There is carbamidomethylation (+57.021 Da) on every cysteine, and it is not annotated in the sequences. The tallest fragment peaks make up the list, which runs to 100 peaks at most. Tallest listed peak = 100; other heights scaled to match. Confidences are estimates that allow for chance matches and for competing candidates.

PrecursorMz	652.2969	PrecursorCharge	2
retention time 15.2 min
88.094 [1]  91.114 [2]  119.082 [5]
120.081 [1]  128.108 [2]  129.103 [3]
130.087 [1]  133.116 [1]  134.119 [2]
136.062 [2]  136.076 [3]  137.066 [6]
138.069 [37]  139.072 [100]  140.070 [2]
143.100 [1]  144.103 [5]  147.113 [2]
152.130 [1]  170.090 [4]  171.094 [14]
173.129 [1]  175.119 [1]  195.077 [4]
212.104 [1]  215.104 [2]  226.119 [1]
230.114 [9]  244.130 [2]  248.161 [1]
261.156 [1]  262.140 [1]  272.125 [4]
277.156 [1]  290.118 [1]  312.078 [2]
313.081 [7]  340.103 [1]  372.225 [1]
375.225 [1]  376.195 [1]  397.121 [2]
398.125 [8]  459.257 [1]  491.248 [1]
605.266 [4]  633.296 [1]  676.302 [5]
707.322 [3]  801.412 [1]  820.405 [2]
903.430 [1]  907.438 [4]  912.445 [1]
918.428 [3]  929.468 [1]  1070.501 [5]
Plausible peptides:
1. ADVDNLAGGDGSGR: 90%
Intensity explained: 4%
Bonds covered: 5 of 13
Peaks accounted for:
175.12 → y1
376.20 → y4
605.27 → y7
676.30 → y8
903.43 → y10

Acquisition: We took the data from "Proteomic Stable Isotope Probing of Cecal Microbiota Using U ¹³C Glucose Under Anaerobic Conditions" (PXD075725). The protease here was trypsin. The instrument in this experiment was Orbitrap Fusion Lumos; ions were fragmented by HCD.